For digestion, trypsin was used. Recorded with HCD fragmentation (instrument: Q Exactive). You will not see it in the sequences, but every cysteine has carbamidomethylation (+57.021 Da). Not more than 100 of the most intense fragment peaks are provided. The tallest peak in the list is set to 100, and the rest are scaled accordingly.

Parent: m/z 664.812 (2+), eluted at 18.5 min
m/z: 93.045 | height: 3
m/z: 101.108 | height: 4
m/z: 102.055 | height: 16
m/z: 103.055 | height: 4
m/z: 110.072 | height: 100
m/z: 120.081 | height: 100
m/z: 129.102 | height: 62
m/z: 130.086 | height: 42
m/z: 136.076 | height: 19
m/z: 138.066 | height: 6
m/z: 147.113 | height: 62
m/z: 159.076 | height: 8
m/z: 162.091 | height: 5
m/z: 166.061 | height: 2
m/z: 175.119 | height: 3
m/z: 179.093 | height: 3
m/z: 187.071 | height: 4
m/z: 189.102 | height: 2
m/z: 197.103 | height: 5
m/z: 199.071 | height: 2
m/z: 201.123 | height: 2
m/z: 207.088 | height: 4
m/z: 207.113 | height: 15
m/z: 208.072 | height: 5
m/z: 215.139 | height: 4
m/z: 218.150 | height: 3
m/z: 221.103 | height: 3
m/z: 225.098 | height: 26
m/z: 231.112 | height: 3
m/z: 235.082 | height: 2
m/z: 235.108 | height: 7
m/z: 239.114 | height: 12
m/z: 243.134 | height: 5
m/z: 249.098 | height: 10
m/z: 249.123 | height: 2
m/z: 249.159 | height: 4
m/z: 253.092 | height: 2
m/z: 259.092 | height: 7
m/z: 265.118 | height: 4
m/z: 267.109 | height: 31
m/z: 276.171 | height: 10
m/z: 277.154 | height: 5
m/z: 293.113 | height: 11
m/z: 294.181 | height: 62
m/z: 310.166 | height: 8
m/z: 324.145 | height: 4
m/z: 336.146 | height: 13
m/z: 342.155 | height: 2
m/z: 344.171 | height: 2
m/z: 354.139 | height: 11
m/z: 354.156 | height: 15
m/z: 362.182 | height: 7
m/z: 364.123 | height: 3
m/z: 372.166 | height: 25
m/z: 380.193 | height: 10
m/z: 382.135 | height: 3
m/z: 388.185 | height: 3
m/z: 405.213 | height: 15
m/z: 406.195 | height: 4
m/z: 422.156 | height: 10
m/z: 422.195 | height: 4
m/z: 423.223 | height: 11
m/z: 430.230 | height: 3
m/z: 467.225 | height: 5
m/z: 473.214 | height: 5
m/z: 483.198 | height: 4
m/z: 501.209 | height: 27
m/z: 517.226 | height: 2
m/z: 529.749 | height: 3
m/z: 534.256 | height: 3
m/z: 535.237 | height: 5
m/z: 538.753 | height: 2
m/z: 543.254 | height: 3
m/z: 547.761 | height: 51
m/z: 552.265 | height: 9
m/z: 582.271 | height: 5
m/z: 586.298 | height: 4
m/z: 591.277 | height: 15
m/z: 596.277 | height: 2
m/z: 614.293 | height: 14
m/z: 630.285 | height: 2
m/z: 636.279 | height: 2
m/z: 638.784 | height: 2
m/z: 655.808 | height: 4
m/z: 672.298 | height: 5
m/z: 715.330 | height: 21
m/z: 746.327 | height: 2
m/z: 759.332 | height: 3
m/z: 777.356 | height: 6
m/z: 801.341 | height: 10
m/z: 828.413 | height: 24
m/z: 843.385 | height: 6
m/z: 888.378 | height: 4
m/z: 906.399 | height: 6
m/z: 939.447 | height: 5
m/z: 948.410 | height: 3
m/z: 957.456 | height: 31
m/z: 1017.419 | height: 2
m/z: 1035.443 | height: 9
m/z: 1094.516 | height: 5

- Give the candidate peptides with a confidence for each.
  FSHEIYEEFK (almost certain)

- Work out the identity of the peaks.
  110.072: H immonium | 120.081: F immonium | 147.113: y1 | 294.181: y2 | 129.102: y1-H2O | 547.761: y8(2+) | 130.086: y1-NH3 | 957.456: y7 | 267.109: internal HE | 501.209: b4 | 225.098: internal SH | 372.166: b3 | 828.413: y6 | 715.330: y5 | 136.076: Y immonium | 102.055: E immonium | 591.277: y9(2+) | 405.213: y3-H2O | 207.113: a2 | 354.156: b3-H2O | 614.293: b5 | 239.114: internal HE-CO | 423.223: y3 | 354.139: internal SHE | 293.113: internal YE | 422.156: internal YEE | 249.098: internal HE-H2O | 380.193: internal HEI | 276.171: y2-H2O | 552.265: y4 | 1035.443: b8 | 259.092: internal EE | 362.182: internal HEI-H2O | 235.108: b2 | 777.356: b6 | 906.399: b7 | 535.237: y4-NH3 | 467.225: internal SHEI | 473.214: a4 | 582.271: y9-H2O(2+) | 197.103: internal SH-CO | 277.154: y2-NH3 | 1094.516: y8 | 939.447: y7-H2O | 243.134: internal EI | 101.108: K immonium | 586.298: a5 | 655.808: precursor-H2O(2+) | 215.139: internal EI-CO | 483.198: b4-H2O | 265.118: internal YE-CO | 406.195: y3-NH3 | 207.088: internal SH-H2O | 534.256: y4-H2O | 543.254: internal HEIY | 596.277: b5-H2O | 538.753: y8-H2O(2+) | 344.171: a3

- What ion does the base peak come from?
  The peak at m/z 110.072 is H immonium: the immonium ion of histidine.

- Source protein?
  V-type ATP synthase subunit E (COPRO5265_0661, B5Y8B2, Coprothermobacter proteolyticus), residues 168 to 177.

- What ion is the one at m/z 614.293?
  Identity of m/z 614.293: b5 - the first 5 residues (FSHEI), charge 1+.

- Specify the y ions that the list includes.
  y1, y2, y3, y4, y5, y6, y7, y8 and y9.